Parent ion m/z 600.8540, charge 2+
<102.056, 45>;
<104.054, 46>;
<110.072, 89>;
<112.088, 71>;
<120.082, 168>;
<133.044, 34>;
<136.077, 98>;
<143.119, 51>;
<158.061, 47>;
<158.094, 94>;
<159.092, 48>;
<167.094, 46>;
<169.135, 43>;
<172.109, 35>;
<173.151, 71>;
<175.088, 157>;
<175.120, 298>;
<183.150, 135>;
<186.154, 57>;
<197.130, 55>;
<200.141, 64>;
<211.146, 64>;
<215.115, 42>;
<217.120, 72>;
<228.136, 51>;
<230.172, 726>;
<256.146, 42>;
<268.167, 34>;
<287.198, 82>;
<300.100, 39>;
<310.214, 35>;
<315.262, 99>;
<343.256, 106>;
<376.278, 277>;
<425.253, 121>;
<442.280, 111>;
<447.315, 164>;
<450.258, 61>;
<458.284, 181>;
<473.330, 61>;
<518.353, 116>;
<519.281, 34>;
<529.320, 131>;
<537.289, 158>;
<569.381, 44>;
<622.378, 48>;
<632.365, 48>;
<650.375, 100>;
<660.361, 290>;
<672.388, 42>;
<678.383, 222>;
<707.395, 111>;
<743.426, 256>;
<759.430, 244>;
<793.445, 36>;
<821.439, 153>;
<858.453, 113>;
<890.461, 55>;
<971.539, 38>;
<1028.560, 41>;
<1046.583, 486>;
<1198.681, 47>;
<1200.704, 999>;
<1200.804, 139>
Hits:
1. (tmt)-IDAMVPIGR, very strong
Mods: a TMT 6/10/11-plex tag on the N-terminus | Chemical formula: C50[13C]4H94N13[15N]O14S | Theoretical neutral mass: 1199.6899 Da | Explained intensity: 51% | Bonds covered: 6 of 8 | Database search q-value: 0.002 | Species: Cupriavidus necator | Neutral mass: 1199.693 Da | Residues the ladder does not order: P6-G8
Peak assignments:
y1: 175.120
y4: 442.280
y6: 672.388
y7: 743.426
y8: 858.453
b1: 343.256
b2: 458.284
b3: 529.320
b4: 660.361
b5: 759.430
y1-NH3: 158.094
y2-NH3: 215.115
y4-NH3: 425.253
a1: 315.262
a4: 632.365
precursor: 1200.704
internal PIG: 268.167
internal VPI: 310.214
Imm-M: 104.054
Imm-R-NH3: 112.088
whole tag: 230.172

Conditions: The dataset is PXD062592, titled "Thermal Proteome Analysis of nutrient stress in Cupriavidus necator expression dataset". The sample material stems from Cupriavidus necator H16. Sample details: strain: H16; material: cells. Proteolytic enzyme: trypsin. The measurements were made on Q Exactive. Note that fragments of known charge are reported as if singly charged.